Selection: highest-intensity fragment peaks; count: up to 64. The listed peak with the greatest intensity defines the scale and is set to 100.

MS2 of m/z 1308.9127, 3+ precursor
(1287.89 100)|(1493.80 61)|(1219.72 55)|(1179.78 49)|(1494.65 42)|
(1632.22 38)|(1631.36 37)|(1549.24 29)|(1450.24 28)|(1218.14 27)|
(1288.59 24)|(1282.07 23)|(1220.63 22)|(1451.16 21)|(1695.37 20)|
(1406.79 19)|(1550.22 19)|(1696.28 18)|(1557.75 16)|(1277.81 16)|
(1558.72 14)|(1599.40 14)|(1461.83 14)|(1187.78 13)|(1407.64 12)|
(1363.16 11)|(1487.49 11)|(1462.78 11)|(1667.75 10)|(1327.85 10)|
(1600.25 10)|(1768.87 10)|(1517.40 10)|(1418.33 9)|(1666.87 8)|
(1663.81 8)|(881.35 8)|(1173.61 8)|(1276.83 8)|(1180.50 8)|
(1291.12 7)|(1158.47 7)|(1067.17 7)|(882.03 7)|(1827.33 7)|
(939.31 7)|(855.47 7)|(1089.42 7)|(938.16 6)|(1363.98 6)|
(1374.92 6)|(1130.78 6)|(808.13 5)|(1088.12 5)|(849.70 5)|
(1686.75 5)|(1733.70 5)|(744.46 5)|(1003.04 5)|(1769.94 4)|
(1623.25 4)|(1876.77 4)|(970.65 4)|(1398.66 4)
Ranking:
#1 SWDFGAFQSSSATDSSMEEIFQHLM[Oxidation]AYHQEASKR | good
Mods: oxidation on M25 | Matched intensity: 42% | Bond coverage: 17 of 33 | Organism: Homo sapiens | Neutral mass: 3923.716 Da | Order taken from the database: S1-W2, T13-D14, S15-M17, E18-I20, F21-H23, L24-M25, A26-Y27, H28-R34
Labelled peaks: y7 (855.47), y14 2+ (881.35), b8 (939.31), y17 2+ (1067.17), y28 3+ (1088.12), y9 (1089.42), y30 3+ (1130.78), y31 3+ (1179.78), y32 3+ (1218.14), y20 2+ (1219.72), b23 2+ (1288.59), y22 2+ (1327.85), y23 2+ (1363.16), y24 2+ (1406.79), y25 2+ (1450.24), b14 (1487.49), y26 2+ (1493.80), y27 2+ (1557.75), y28 2+ (1631.36), y29 2+ (1666.87), y30 2+ (1695.37)

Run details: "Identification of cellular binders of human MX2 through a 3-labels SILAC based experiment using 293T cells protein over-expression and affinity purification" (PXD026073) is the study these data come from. Organism: Homo sapiens. Sample details: strain: 293T; material: cell lysate; extract: streptavidin affinity purification. The peptides come from proteins digested with trypsin. Acquisition instrument: LTQ Orbitrap Velos. Low-resolution MS/MS; allow 0.5 m/z on fragment masses.